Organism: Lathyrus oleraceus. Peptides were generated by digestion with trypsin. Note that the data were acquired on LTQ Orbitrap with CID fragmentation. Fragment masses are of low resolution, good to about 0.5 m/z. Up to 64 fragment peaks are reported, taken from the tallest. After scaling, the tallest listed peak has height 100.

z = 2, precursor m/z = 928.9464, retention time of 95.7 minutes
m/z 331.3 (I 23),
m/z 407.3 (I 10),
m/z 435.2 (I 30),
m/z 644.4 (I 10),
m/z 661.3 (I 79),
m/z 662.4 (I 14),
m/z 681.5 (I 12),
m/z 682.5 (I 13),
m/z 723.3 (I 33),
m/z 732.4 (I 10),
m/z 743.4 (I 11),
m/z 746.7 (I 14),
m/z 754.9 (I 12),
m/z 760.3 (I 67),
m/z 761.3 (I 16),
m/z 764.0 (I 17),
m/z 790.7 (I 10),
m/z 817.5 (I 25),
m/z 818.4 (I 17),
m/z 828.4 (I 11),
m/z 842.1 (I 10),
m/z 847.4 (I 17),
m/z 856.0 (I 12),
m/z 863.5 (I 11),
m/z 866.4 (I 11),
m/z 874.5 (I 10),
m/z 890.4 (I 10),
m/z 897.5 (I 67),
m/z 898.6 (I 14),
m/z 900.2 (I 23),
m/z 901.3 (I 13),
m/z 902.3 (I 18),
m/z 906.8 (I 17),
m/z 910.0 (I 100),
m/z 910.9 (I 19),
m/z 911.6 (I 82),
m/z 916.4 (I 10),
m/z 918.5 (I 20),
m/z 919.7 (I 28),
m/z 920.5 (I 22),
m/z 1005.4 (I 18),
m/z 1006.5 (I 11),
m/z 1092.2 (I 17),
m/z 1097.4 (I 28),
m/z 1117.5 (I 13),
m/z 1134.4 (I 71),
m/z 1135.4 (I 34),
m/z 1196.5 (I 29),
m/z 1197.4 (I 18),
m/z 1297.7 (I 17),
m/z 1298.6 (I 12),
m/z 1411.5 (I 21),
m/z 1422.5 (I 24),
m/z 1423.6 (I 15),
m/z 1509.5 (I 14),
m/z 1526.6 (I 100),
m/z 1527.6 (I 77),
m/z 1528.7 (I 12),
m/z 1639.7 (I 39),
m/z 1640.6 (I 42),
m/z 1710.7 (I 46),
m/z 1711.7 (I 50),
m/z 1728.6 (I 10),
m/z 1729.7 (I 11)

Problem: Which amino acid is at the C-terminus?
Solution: K, lysine.

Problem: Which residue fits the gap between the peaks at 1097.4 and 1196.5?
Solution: A residue mass of 99.1, that of valine (V), matches the observed gap of 99.1.

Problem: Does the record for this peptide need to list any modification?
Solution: Nope.

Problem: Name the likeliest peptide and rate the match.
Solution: RFMPEVGTSEYNDLAK [secure]

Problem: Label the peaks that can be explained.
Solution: [(407.3, "a3"), (435.2, "b3"), (661.3, "b5"), (662.4, "b5 isotope"), (723.3, "y6"), (743.4, "b6-NH3"), (760.3, "b6"), (761.3, "b6 isotope"), (764.0, "b13++"), (856.0, "b15++"), (890.4, "a8"), (918.5, "b8"), (919.7, "prec-H2O++"), (1005.4, "b9"), (1006.5, "b9 isotope"), (1097.4, "y10"), (1134.4, "b10"), (1135.4, "b10 isotope"), (1196.5, "y11"), (1197.4, "y11 isotope"), (1297.7, "b11"), (1298.6, "b11 isotope"), (1411.5, "b12"), (1422.5, "y13"), (1423.6, "y13 isotope"), (1509.5, "b13-NH3"), (1526.6, "b13"), (1527.6, "b13 isotope"), (1639.7, "b14"), (1640.6, "b14 isotope"), (1710.7, "b15"), (1711.7, "b15 isotope")]

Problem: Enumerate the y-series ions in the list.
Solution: y6, y10, y11 and y13.